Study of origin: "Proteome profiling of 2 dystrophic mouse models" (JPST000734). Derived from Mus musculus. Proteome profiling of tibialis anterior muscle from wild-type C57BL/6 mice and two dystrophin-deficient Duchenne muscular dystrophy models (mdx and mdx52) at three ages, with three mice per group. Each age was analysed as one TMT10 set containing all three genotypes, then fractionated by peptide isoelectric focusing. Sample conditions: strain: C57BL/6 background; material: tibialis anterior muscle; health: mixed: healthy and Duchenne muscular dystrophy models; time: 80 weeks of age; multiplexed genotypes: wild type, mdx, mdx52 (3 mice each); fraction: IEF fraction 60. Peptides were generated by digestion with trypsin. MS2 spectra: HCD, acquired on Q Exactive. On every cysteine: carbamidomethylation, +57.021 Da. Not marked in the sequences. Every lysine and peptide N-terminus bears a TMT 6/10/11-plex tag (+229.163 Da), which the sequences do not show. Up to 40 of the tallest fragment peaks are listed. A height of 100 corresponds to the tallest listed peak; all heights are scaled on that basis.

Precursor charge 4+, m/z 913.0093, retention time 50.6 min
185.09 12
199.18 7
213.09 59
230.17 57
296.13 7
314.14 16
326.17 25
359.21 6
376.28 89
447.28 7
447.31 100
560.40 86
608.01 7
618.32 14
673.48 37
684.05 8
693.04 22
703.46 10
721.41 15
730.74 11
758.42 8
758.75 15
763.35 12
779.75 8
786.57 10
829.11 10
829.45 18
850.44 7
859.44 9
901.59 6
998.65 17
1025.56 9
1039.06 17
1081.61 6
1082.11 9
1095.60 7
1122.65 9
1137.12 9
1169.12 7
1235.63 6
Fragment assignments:
internal-PD-28	185.09
internal-PD	213.09
tag ion	230.17
internal-PDT-18	296.13
internal-PDT	314.14
internal-PDI	326.17
b1	359.21
y1	376.28
y2	447.31
y3	560.40
y4	673.48
y5	786.57
y6	901.59
y7	998.65
Call: EAWDKDKTQIHIM[+15.9949]PDTPDIILAK with a potassium ion in place of a proton (+37.956 Da) (unlocalised) (less likely); or EAW[+15.9949]DKDKTQIHIMPDTPDIILAK with a potassium ion in place of a proton (+37.956 Da) (unlocalised) (less likely)